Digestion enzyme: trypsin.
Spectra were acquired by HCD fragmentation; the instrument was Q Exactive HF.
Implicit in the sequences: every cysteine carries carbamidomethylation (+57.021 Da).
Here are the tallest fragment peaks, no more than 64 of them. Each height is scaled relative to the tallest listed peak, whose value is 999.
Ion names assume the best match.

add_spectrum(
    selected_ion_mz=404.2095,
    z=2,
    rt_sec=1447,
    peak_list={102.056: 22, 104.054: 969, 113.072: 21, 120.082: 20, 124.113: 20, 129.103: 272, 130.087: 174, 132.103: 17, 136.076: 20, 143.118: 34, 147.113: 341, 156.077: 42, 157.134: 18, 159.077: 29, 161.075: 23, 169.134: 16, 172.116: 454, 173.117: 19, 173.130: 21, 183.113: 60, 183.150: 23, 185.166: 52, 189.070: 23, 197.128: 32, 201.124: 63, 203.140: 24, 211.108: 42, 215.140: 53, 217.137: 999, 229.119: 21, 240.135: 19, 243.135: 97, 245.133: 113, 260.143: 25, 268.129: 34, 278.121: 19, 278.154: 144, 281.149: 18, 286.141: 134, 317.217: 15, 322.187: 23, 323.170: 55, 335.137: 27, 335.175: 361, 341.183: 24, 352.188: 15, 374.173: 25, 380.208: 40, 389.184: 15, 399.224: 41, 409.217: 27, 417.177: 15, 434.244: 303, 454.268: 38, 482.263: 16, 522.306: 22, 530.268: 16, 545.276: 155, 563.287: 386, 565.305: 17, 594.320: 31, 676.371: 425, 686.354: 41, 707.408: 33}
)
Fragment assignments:
- 217.14: a2
- 104.05: immonium M
- 676.37: y6
- 563.29: y5
- 335.18: y3
- 147.11: y1
- 434.24: y4
- 129.10: y1-H2O
- 130.09: y1-NH3
- 545.28: y5-H2O
- 278.15: y2
- 286.14: internal EVG
- 245.13: b2
- 243.14: internal LE
- 201.12: internal EV-CO
- 215.14: internal LE-CO
- 211.11: internal EV-H2O
- 399.22: internal LEVG
- 268.13: internal EVG-H2O
- 374.17: b3
- 260.14: y2-H2O
- 161.08: internal GM-CO
- 189.07: internal GM
- 102.06: immonium E
- 229.12: internal EV
- 530.27: b5
Candidate: MLEVGMK
Estimated confidence: high
Not ruled out: -
PTMs: none | Precursor error: +1.8 ppm | Share of listed intensity explained: 79% | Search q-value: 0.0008 | Neutral mass: 806.404 Da | Stretches of unproven order: none